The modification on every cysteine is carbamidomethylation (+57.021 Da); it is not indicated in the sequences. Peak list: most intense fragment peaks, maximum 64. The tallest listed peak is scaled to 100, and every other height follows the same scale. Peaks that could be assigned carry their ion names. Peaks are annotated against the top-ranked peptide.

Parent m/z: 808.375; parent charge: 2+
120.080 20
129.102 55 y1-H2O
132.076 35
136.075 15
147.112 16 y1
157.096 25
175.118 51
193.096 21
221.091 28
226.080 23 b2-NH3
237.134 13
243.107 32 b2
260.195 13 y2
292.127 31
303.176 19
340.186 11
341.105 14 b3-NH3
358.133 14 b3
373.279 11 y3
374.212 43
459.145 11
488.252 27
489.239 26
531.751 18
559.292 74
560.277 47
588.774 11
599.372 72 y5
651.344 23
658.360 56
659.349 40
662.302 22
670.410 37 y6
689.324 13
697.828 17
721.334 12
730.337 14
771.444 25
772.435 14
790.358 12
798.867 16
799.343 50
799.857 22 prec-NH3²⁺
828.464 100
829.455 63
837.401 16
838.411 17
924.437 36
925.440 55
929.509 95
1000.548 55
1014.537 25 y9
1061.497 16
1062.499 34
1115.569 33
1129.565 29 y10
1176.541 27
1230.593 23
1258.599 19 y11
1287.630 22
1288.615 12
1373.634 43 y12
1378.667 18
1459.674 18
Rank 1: NQDEDSQEAPELLK 0.99
Modified residues: none
Formula: C66H106N18O29
Monoisotopic mass: 1614.7373 Da
Explained intensity: 22%
Protein: ATP-binding cassette sub-family F member 1 (ABCF1, A0A8I3N7G8)
Protein positions: 587-600
Precursor neutral mass: 1614.735 Da

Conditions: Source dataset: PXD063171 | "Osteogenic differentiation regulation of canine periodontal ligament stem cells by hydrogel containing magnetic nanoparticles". The biological source of the sample is Canis lupus lupus. Conditions of this sample: material: periodontal ligament stem cells. The peptides come from proteins digested with trypsin. Instrument | Q Exactive.